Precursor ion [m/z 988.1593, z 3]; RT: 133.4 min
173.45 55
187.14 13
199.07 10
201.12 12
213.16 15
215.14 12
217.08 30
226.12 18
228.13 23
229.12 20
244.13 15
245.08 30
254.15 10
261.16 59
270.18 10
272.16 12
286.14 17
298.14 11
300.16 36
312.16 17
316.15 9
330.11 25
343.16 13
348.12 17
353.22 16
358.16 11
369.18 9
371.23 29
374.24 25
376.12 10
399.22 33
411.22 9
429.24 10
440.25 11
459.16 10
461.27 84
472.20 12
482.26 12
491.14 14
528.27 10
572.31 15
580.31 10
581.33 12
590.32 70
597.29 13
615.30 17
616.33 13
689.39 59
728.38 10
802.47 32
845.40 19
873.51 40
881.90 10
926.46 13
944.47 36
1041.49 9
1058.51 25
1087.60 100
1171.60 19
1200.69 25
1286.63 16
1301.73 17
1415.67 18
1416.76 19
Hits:
1. VGLTSSANN[Deamidated]VNLDEMDTLVDALVESLNK [0.65]
2. VGLTSSAN[Deamidated]NVNLDEMDTLVDALVESLNK [0.35]
Positional isomers that this scan does not fully resolve.
Protein's organism: Fusobacterium nucleatum; Observed mass: 2961.456 Da
Fragment matches (top candidate): {"261.16": "y2", "374.24": "y3", "461.27": "y4", "590.32": "y5", "689.39": "y6", "802.47": "y7", "873.51": "y8", "1087.60": "y10", "1200.69": "y11", "1301.73": "y12", "1416.76": "y13", "270.18": "b3", "371.23": "b4", "616.33": "b7", "845.40": "b9", "944.47": "b10", "1058.51": "b11", "1171.60": "b12", "1286.63": "b13", "1415.67": "b14", "244.13": "y2-NH3", "572.31": "y5-H2O", "353.22": "b4-H2O", "440.25": "b5-H2O", "926.46": "b10-H2O", "1041.49": "b11-NH3", "187.14": "internal LT-CO", "199.07": "internal DT-H2O", "201.12": "internal SL", "213.16": "internal LV", "215.14": "internal LT", "217.08": "internal DT", "228.13": "internal NL", "229.12": "internal LD", "245.08": "internal DE", "254.15": "internal GLT-H2O", "272.16": "internal GLT", "286.14": "internal VDA", "298.14": "internal VES-H2O", "300.16": "internal DAL", "316.15": "internal VES", "330.11": "internal MDT-H2O", "343.16": "internal NLD", "348.12": "internal MDT", "358.16": "internal LDE", "376.12": "internal DEM", "399.22": "internal LVDA", "429.24": "internal DTLV", "472.20": "internal NLDE", "491.14": "internal DEMD"}

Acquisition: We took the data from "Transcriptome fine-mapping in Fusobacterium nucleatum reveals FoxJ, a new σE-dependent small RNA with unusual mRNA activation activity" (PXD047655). The biological source of the sample is Fusobacterium nucleatum subsp. nucleatum ATCC 23726. Experimental condition: strain: ATCC 23726; material: cells; genome: NZ_CP028109.1. Digestion was done with trypsin. Mass spectrometer Orbitrap Fusion, fragmentation HCD.